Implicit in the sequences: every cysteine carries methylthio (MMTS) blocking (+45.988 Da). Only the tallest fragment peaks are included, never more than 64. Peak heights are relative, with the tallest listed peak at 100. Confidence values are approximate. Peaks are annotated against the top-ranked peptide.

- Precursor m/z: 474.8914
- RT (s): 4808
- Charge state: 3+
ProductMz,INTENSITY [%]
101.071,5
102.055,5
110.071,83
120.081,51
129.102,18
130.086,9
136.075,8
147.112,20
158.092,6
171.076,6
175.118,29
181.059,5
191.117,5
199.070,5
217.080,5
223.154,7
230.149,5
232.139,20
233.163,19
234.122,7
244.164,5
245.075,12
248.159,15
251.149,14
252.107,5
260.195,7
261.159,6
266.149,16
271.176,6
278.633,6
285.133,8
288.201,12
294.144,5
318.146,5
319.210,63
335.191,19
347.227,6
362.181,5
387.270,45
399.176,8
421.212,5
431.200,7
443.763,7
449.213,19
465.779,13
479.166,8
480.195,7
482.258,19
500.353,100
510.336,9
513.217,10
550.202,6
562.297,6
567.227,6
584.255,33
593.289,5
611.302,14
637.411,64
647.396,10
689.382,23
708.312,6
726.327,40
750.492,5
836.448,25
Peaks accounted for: 147.112 -> y1 +K; 248.159 -> y2 +T; 335.191 -> y3 +S; 482.258 -> y4 +F; 611.302 -> y5 +E; 726.327 -> y6 +D; 399.176 -> b3 +NFH; 513.217 -> b4 +N; 584.255 -> b5 +A; 129.102 -> y1-H2O; 130.086 -> y1-NH3; 230.149 -> y2-H2O; 593.289 -> y5-H2O; 708.312 -> y6-H2O; 567.227 -> b5-NH3; 234.122 -> a2; 102.055 -> imm E; 110.071 -> imm H; 120.081 -> imm F
Leading candidate: NFHNAIDEFSTK
Probability correct: 0.99
PTMs: none | Formula: C63H91N17O21 | Precursor error: -3.6 ppm | Intensity explained: 36% | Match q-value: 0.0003 | Residues the ladder does not order: N1-H3

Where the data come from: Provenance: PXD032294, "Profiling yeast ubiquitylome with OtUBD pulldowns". The sample was obtained from Saccharomyces cerevisiae. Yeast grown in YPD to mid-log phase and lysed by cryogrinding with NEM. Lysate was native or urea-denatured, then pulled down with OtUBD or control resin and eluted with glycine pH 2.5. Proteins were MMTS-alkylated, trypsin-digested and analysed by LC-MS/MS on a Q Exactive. The sample: material: whole cell lysate, affinity pulldown eluate; medium: YPD; time: mid-exponential phase. The digestion used trypsin. Measurements were performed with Q Exactive as the instrument.